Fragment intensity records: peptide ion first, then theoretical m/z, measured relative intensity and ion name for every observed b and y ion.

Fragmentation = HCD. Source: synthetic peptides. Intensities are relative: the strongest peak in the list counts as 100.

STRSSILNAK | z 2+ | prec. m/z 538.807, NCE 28
147.113	100	y1
189.087	7	b2
218.150	42	y2
332.193	21	y3
430.235	11	b8 2+
445.277	15	y4
632.336	46	b6
732.425	19	y7
745.420	78	b7
859.463	80	b8
930.500	75	b9

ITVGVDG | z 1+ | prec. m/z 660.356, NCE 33
191.066	89	y2
215.139	68	b2
290.135	23	y3
314.207	10	b3
347.156	37	y4
371.229	100	b4
446.225	94	y5
470.297	42	b5
547.272	25	y6
585.324	18	b6

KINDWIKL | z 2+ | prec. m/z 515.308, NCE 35
132.102	30	y1
242.186	23	b2
260.197	100	y2
329.171	3	b5 2+
356.229	7	b3
373.281	10	y3
471.256	33	b4
559.360	7	y4
657.336	37	b5
674.387	7	y5
770.420	53	b6
788.430	30	y6
898.515	7	b7
901.514	17	y7

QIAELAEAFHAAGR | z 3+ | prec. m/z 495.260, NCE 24
232.140	1	y2
242.150	13	b2
256.140	6	y5 2+
303.178	3	y3
313.187	2	b3
329.675	5	y6 2+
365.193	13	y7 2+
374.215	9	y4
429.714	22	y8 2+
442.230	1	b4
465.233	90	y9 2+
511.274	11	y5
521.775	100	y10 2+
586.296	36	y11 2+
621.815	93	y12 2+
658.342	4	y6
678.357	5	y13 2+
729.379	4	y7
858.422	3	y8
929.459	2	y9

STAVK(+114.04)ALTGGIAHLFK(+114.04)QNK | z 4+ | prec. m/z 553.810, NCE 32
131.081	3	y2 2+
147.113	14	y1
189.087	30	b2
260.124	11	b3
261.156	15	y2
359.193	8	b4
389.214	8	y3
441.246	3	b13 3+
476.597	4	y12 3+
514.785	18	y7 2+
550.304	17	y8 2+
601.330	5	b5
606.846	9	y9 2+
618.683	22	y15 3+
631.352	13	y4
635.357	25	y10 2+
651.706	15	y16 3+
663.867	77	y11 2+
672.367	16	b6
675.385	9	y17 3+
714.391	100	y12 2+
770.933	31	y13 2+
778.421	27	y5
785.452	6	b7
806.452	38	y14 2+
891.505	21	y6
927.521	12	y15 2+
1028.564	16	y7
1099.601	9	y8

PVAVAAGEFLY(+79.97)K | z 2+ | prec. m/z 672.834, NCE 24
147.113	7	y1
197.128	55	b2
268.166	62	b3
367.234	58	b4
390.142	14	y2
438.271	32	b5
503.227	7	y3
509.308	29	b6
539.254	1	y9 2+
566.330	3	b7
574.773	6	y10 2+
624.307	3	y11 2+
650.295	11	y4
695.372	7	b8
779.338	6	y5
836.359	54	y6
842.441	5	b9
907.396	64	y7
955.525	5	b10
978.433	100	y8
1077.502	41	y9
1148.539	99	y10
1198.554	3	b11
1247.607	9	y11

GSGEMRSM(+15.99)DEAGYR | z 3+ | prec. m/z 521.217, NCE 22
145.061	19	b2
331.125	6	b4
395.204	8	y3
426.671	2	b8 2+
462.165	1	b5
466.241	14	y4
472.693	3	y8 2+
484.184	3	b9 2+
548.705	5	b10 2+
550.743	11	y9 2+
584.224	2	b11 2+
595.283	3	y5
616.263	42	y10 2+
680.785	14	y11 2+
709.295	100	y12 2+
710.310	26	y6

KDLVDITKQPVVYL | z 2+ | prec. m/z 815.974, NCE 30
132.102	3	y1
244.129	44	b2
295.165	95	y2
357.213	35	b3
394.234	13	y3
456.282	51	b4
521.301	13	b9 2+
569.827	19	b10 2+
571.309	50	b5
588.337	3	y10 2+
590.355	49	y5
619.361	58	b11 2+
637.871	1	y11 2+
668.895	100	b12 2+
684.393	53	b6
718.413	11	y6
750.427	45	b13 2+
785.440	34	b7
846.508	11	y7
913.535	26	b8
947.556	16	y8
1041.594	48	b9
1060.640	10	y9
1138.647	2	b10
1175.667	21	y10
1237.715	18	b11
1274.735	6	y11
1336.783	16	b12
1387.820	4	y12
1502.846	2	y13

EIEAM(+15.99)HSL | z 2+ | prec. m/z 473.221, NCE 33
110.071	31	H immonium
132.102	33	y1
219.134	20	y2
243.134	28	b2
356.193	100	y3
503.228	37	y4
574.265	63	y5
703.308	73	y6

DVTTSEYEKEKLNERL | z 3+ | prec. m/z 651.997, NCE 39
215.103	100	b2
288.203	40	y2
316.150	13	b3
417.246	13	y3
515.306	27	y8 2+
531.289	67	y4
579.828	13	y9 2+
644.373	67	y5
661.359	27	y10 2+
725.880	13	y11 2+
769.396	33	y12 2+
772.468	67	y6
819.920	20	y13 2+
870.444	20	y14 2+
901.510	67	y7
1029.605	53	y8
1158.648	33	y9
1321.711	20	y10
1537.786	7	y12